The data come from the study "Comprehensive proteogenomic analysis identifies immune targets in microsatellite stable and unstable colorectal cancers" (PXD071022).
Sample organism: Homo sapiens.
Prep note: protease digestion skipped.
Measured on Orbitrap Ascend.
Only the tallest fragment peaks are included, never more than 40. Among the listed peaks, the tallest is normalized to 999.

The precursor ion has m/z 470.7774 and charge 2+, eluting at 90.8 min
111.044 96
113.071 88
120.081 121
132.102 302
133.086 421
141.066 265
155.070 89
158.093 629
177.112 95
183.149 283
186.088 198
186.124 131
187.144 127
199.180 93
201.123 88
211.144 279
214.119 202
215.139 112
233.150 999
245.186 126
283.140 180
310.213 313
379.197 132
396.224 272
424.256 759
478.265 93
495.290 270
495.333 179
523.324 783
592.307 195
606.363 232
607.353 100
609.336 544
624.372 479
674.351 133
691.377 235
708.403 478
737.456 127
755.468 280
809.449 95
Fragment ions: 132.102 (y1+) | 158.093 (a2+) | 183.149 (int. PL-CO) | 186.088 (b2+) | 186.124 (int. VN-CO) | 201.123 (int. VT) | 211.144 (int. PL) | 214.119 (int. VN) | 215.139 (y2-H2O+) | 233.150 (y2+) | 283.140 (b3+) | 310.213 (int. PLV) | 379.197 (b4-NH3+) | 396.224 (b4+) | 424.256 (int. PLVN) | 478.265 (b5-NH3+) | 495.290 (b5+) | 523.324 (int. PLVNV) | 592.307 (b6-NH3+) | 609.336 (b6+) | 624.372 (int. PLVNVT) | 691.377 (b7-NH3+) | 708.403 (b7+) | 737.456 (y7-H2O+) | 755.468 (y7+) | 809.449 (b8+)
Putative IDs:
- NAPLVNVTL, probability 99%
Calculated mass: 939.5389 Da
Precursor mass error: +1.4 ppm
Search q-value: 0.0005
Observed mass: 939.540 Da
Order taken from the database: N1-A2